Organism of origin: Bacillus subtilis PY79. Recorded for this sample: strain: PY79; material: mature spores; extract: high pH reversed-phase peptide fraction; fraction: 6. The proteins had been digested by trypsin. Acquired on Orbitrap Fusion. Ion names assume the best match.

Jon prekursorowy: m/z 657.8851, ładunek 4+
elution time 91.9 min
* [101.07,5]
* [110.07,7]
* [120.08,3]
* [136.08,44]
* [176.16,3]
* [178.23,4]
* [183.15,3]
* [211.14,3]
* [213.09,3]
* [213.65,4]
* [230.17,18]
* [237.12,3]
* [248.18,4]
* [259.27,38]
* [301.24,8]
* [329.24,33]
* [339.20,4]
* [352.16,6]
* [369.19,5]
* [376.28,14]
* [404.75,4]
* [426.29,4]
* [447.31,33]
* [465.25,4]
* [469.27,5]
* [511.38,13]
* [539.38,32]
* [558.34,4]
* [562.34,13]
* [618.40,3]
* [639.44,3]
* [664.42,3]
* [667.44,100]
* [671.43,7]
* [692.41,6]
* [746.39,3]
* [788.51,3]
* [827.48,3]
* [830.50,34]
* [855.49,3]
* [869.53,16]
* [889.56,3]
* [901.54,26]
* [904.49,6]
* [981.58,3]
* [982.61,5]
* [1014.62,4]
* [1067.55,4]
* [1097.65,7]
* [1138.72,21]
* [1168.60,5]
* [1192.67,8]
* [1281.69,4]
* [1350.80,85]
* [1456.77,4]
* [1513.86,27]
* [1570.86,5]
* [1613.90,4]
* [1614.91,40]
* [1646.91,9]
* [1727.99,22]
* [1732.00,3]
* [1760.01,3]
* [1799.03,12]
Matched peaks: 101.07 (imm Q), 136.08 (imm Y), 183.15 (int(PI-CO)), 211.14 (int(PI)), 213.09 (int(PD)), 230.17 (whole tag), 301.24 (a1), 329.24 (b1), 339.20 (int(PIQ)), 369.19 (int(PDR)), 376.28 (y1), 426.29 (b2), 447.31 (y2), 511.38 (a3), 539.38 (b3), 562.34 (y3), 639.44 (a4), 667.44 (b4), 692.41 (int(PDRLPL)), 830.50 (b5), 869.53 (y6), 901.54 (b6), 982.61 (y7), 1014.62 (b7), 1097.65 (b8-H2O), 1138.72 (y8), 1350.80 (y10), 1513.86 (y11), 1614.91 (y12), 1646.91 (b12), 1727.99 (y13), 1732.00 (a13), 1760.01 (b13), 1799.03 (y14)
Proposed peptide: (+229.16)-VPIQYALTYPDRLPLPDAK(+229.16)
Assignment confidence: confident
Other contenders: none in contention
Modified residues: a TMT 6/10/11-plex tag on the N-terminus and a TMT 6/10/11-plex tag on K19
Precursor mass error: +0.8 ppm
Intensity explained: 81%
Backbone bonds with an ion: 15 of 18
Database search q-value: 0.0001
Protein: 1-deoxy-D-xylulose 5-phosphate reductoisomerase (dxr, O31753)
Order taken from the database: P10-D11, P14-P16